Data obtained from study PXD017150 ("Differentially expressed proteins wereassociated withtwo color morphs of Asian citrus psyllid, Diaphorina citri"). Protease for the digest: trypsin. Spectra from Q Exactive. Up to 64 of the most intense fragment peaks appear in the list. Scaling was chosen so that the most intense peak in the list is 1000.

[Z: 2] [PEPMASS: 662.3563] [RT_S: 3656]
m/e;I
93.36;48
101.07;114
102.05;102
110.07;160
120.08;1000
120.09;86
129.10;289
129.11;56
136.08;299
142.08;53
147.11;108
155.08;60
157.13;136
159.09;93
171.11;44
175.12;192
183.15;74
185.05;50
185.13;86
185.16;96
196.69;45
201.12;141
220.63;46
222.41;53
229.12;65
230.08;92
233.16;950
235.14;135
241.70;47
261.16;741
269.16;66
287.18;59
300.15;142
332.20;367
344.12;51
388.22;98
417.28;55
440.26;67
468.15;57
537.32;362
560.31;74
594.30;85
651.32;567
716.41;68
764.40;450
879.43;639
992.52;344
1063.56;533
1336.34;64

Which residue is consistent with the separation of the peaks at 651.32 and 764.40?
The step is 113.08; leucine or isoleucine (L/I) has residue mass 113.08 and matches it.

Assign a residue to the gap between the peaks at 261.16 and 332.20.
The peaks are 71.04 apart, matching alanine (A) with residue mass 71.04.

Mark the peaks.
175.12 [y1], 594.30 [y5], 651.32 [y6], 764.40 [y7], 879.43 [y8], 992.52 [y9], 1063.56 [y10], 261.16 [b2], 332.20 [b3], 560.31 [b5], 233.16 [a2], 157.13 [internal-LA-CO], 171.11 [internal-LG], 185.13 [internal-LA], 201.12 [internal-LD-CO], 229.12 [internal-LD], 300.15 [internal-ALD], 120.08 [imm. F]

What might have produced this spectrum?
FLALDLGGTNFR
ID confidence: 0.99

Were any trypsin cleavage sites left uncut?
No, none.